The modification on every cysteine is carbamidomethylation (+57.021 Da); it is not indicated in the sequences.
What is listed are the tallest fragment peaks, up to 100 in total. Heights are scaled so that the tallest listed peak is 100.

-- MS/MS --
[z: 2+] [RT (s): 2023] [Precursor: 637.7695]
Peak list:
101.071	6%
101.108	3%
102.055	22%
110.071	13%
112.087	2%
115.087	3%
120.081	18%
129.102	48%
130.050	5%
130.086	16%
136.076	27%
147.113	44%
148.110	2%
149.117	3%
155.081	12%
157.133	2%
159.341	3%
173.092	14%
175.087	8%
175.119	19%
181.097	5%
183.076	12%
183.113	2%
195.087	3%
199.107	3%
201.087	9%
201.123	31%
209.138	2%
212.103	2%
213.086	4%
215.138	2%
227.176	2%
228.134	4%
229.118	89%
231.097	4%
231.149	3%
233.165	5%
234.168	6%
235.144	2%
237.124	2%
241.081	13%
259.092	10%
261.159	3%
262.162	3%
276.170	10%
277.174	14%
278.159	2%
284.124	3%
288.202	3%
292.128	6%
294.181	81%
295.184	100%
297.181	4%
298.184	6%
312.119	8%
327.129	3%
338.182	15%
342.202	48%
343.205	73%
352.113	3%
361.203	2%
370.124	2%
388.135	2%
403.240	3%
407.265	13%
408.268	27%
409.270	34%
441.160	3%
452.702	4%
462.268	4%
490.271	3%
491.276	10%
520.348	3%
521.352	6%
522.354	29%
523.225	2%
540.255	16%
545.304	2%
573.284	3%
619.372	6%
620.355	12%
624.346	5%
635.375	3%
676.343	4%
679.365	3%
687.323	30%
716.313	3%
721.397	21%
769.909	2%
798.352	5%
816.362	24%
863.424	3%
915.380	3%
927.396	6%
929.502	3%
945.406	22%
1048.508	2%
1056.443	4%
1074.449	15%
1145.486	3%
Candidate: EAEEEFW(+15.99)YR (prob. 0.90)
Theoretical neutral mass: 1273.5251 Da; Mass error: -0.5 ppm; Intensity explained: 23%; Protein match: NADH dehydrogenase [ubiquinone] 1 beta subcomplex subunit 9 (NDUFB9, Q9Y6M9); Location: 66-74; Organism: Homo sapiens; Order taken from the database: none
Peak annotations: 102.055 a1, 112.087 imm R-NH3, 120.081 imm F, 136.076 imm Y, 173.092 a2, 175.119 y1, 183.076 b2-H2O, 201.087 b2, 312.119 b3-H2O, 338.182 y2, 370.124 int. EEE-H2O, 388.135 int. EEE, 441.160 b4-H2O, 523.225 y3-NH3, 540.255 y3, 687.323 y4, 798.352 y5-H2O, 816.362 y5, 927.396 y6-H2O, 945.406 y6, 1056.443 y7-H2O, 1074.449 y7, 1145.486 y8

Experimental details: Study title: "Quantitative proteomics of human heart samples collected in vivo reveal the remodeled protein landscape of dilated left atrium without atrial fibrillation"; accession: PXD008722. The sample was sourced from Homo sapiens. Protein digestion was performed with trypsin. Which instrument and fragmentation? Q Exactive and HCD.